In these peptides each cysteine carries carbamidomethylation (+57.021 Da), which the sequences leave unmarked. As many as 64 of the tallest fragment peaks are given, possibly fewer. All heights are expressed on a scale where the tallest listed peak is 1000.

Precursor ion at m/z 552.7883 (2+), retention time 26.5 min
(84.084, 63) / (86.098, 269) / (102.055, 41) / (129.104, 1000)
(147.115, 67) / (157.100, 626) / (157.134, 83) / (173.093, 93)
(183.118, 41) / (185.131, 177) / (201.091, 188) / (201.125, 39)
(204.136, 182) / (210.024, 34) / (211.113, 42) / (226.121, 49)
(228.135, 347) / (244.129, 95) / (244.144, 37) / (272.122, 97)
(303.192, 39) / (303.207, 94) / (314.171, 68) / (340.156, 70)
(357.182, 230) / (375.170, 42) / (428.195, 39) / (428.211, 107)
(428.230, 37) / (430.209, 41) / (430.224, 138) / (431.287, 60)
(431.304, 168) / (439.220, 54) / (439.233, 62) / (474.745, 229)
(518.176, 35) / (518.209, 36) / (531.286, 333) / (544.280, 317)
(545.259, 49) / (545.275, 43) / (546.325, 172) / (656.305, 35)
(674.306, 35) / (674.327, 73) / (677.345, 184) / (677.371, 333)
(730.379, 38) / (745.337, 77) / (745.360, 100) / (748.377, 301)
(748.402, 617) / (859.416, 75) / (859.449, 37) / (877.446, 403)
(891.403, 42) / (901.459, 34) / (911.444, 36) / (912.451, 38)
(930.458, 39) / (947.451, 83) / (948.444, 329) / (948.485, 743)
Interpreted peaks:
* 147.115 = y1
* 204.136 = y2
* 303.207 = y3
* 431.304 = y4
* 546.325 = y5
* 677.371 = y6
* 748.402 = y7
* 877.446 = y8
* 439.220 = y8++
* 948.485 = y9
* 474.745 = y9++
* 157.100 = b1
* 228.135 = b2
* 357.182 = b3
* 428.211 = b4
* 901.459 = b8
* 730.379 = y7-H2O
* 859.449 = y8-H2O
* 430.224 = y8-H2O++
* 930.458 = y9-H2O
* 129.104 = a1
* 544.280 = p-NH3++
* 244.129 = int DK
* 375.170 = int MDK
* 86.098 = imm. L/I
* 102.055 = imm. E
Peptide call: [+43.0058]-IAEAMDKVGK
Probability: 85%
PTMs: carbamylation on the N-terminus
Formula: C46H81N13O16S
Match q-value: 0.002
From protein: Chaperonin GroEL (groL, A0A423V5M7)
Precursor neutral mass: 1103.562 Da
Residues the ladder does not order: none

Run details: The biological material was derived from Streptomyces globisporus. Proteins were cut into peptides with trypsin. The instrument used was TripleTOF 5600.